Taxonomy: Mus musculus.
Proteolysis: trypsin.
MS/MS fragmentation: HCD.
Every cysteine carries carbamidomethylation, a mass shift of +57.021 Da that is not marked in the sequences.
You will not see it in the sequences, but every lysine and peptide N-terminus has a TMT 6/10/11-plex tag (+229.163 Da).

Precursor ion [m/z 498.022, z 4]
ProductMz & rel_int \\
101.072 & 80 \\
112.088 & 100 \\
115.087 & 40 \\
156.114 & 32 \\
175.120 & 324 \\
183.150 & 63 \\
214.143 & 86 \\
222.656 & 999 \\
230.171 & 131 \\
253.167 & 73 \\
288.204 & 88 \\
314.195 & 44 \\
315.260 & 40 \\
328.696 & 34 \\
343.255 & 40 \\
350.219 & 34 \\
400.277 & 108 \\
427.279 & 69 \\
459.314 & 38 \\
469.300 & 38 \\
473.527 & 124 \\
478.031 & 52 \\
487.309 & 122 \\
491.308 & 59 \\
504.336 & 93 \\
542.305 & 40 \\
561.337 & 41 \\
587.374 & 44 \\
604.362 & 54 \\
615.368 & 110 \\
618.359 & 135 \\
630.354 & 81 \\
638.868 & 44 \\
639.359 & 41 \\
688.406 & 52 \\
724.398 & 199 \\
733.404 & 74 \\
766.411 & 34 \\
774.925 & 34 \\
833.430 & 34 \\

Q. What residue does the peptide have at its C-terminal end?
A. That is arginine (R).

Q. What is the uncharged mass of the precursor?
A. 1988.059 Da, obtained as 4 × (m/z − 1.00728).

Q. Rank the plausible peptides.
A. LGSQPIRAS(+79.97)NPDLRR [confident, 99%]

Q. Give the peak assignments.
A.
222.656	y3^2+
175.120	y1
724.398	b12-98^2+
618.359	b10-98^2+
230.171	intact tag
473.527	precursor-98^4+
487.309	b3
615.368	b4
400.277	b2
112.088	R-17 immonium
214.143	y3-17^2+
101.072	Q immonium
427.279	y3-17
491.308	b7^2+
587.374	a4
638.868	y11-98^2+
314.195	y2-17
561.337	b9-98^2+
639.359	y5-17
315.260	a1
542.305	y4-17
343.255	b1
469.300	b3-18
459.314	a3
774.925	y14-98^2+
328.696	y5^2+

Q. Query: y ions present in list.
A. y1, y3 and y5.

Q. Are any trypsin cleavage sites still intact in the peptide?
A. 2: after R7 and R14.